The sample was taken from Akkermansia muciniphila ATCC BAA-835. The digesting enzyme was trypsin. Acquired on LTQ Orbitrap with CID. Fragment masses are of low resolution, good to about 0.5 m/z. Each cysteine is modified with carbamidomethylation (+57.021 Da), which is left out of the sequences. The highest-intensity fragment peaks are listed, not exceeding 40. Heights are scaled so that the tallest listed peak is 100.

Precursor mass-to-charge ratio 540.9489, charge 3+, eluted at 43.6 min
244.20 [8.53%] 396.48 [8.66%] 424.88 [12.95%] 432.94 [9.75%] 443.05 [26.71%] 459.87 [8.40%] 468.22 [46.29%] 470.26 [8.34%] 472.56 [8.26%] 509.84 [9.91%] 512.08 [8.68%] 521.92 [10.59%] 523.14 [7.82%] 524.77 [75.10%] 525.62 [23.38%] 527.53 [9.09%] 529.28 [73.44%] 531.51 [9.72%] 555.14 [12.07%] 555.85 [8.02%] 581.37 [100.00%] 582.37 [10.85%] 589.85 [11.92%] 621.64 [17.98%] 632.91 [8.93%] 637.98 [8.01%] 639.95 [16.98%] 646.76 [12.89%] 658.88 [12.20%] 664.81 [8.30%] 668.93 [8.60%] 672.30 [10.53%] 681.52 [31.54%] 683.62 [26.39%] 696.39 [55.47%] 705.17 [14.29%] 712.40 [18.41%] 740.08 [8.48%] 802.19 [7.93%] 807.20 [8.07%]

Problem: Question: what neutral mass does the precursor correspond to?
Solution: It is 1619.825 Da, since (m/z − 1.00728) × 3 gives that value.

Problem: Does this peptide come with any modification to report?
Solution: No, there is none to report.

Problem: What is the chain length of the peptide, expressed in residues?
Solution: It contains 13 residues.

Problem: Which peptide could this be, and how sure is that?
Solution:
#1 QMSLLLQNFHFSR (prob. 0.99)

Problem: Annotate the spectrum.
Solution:
y2-H2O 244.20
y7++ 468.22
y8++ 524.77
b9-H2O++ or y4-NH3 529.28
y9++ 581.37
y10++ 637.98
y11++ 681.52
y6 807.20

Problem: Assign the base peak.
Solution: Ion: y9++. m/z: 581.37. Corresponds to the last 9 residues (LLQNFHFSR), charge 2+.

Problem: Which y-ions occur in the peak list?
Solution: y6, y7, y8, y9, y10 and y11.